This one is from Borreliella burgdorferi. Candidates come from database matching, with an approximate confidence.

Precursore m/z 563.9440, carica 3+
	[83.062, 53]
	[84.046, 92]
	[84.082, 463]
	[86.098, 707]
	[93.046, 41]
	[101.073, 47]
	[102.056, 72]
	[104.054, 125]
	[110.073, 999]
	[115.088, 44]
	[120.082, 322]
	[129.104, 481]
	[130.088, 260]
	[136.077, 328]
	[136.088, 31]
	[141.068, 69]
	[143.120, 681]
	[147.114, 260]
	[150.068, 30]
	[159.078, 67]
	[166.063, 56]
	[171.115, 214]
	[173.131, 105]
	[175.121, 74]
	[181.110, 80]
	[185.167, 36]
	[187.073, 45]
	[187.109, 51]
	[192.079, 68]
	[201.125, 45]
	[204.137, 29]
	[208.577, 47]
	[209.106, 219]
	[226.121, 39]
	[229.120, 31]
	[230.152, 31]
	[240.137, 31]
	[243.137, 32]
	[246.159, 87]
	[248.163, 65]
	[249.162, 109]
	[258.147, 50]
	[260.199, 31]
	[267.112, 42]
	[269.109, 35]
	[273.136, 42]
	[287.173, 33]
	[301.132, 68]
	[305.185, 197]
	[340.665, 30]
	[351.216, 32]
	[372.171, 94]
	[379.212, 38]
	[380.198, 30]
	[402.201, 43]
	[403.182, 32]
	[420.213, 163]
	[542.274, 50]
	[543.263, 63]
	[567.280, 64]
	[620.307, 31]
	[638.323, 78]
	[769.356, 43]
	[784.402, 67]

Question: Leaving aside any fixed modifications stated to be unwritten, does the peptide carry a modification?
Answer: Yes. Mods: deamidation on N12.

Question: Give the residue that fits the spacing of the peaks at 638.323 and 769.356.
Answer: Between the peaks lies a gap of 131.033, matching methionine (M), for which the residue mass is 131.040.

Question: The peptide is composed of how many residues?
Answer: It contains 15 residues.

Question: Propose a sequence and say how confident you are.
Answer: GIAHYLEHMAFN(deam)GTK
Posterior probability: 99%

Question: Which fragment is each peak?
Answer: 147.114: y1; 248.163: y2; 305.185: y3; 420.213: y4; 567.280: y5; 638.323: y6; 769.356: y7; 171.115: b2; 379.212: b4; 542.274: b5; 784.402: b7; 129.104: y1-H2O; 130.088: y1-NH3; 230.152: y2-H2O; 287.173: y3-H2O; 402.201: y4-H2O; 403.182: y4-NH3; 620.307: y6-H2O; 143.120: a2; 351.216: a4; 141.068: int GT-H2O; 159.078: int GT; 181.110: int AH-CO; 209.106: int AH; 243.137: int LE; 267.112: int EH; 269.109: int HM; 273.136: int HY-CO; 301.132: int HY; 372.171: int AHY; 380.198: int LEH; 543.263: int HYLE; 84.046: immonium E-H2O; 84.082: immonium K-NH3; 86.098: immonium L/I; 102.056: immonium E; 104.054: immonium M; 110.073: immonium H; 120.082: immonium F; 136.077: immonium Y

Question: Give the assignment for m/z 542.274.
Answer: m/z 542.274 represents b5, namely the first 5 residues (GIAHY), charge 1+.

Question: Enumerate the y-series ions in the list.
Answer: y1, y2, y3, y4, y5, y6 and y7.

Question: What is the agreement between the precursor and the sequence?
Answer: The theoretical m/z is 563.9400, which gives an error of +7.1 ppm.